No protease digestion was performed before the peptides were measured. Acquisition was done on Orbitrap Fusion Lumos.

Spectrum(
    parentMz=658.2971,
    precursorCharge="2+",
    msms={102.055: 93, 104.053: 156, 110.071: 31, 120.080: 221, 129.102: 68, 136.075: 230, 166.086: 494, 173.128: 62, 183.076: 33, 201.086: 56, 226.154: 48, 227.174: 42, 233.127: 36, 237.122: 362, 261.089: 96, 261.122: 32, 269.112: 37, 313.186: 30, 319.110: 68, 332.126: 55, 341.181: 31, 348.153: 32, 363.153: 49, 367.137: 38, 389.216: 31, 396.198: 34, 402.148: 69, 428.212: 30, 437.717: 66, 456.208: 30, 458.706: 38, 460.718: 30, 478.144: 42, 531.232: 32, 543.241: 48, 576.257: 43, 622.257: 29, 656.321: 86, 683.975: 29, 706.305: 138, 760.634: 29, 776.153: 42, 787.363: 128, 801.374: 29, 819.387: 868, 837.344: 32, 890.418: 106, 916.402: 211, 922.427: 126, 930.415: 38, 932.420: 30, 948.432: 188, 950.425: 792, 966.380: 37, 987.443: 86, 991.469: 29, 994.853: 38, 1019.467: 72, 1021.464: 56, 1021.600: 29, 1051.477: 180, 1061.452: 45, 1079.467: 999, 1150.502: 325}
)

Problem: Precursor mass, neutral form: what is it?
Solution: With 1.00728 as the proton mass, (m/z − 1.00728) × 2 = 1314.580 Da.

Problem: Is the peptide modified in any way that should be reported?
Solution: None.

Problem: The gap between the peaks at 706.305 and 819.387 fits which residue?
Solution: The residue matching the gap of 113.082 is leucine or isoleucine (L/I), residue mass 113.084.

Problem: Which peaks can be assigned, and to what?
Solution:
166.086 → y1
237.122 → y2
261.122 → b2
389.216 → b3
706.305 → b6
819.387 → b7
950.425 → b8
1079.467 → b9
1150.502 → b10
348.153 → y3-H2O
801.374 → b7-H2O
932.420 → b8-H2O
1061.452 → b9-H2O
531.232 → b9-H2O++
233.127 → a2
922.427 → a8
1051.477 → a9
183.076 → internal-EA-H2O
201.086 → internal-EA
226.154 → internal-PK
261.089 → internal-ME
332.126 → internal-MEA
341.181 → internal-PKD
428.212 → internal-PKDS
543.241 → internal-PKDSD
656.321 → internal-PKDSDL
102.055 → immonium E
104.053 → immonium M
120.080 → immonium F
136.075 → immonium Y

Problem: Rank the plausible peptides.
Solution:
1. YPKDSDLMEAF, probability 0.99

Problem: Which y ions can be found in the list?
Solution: y1 and y2.

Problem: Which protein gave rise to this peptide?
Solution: Cell cycle checkpoint protein RAD1 (RAD1, O60671, Homo sapiens), residues 203 to 213.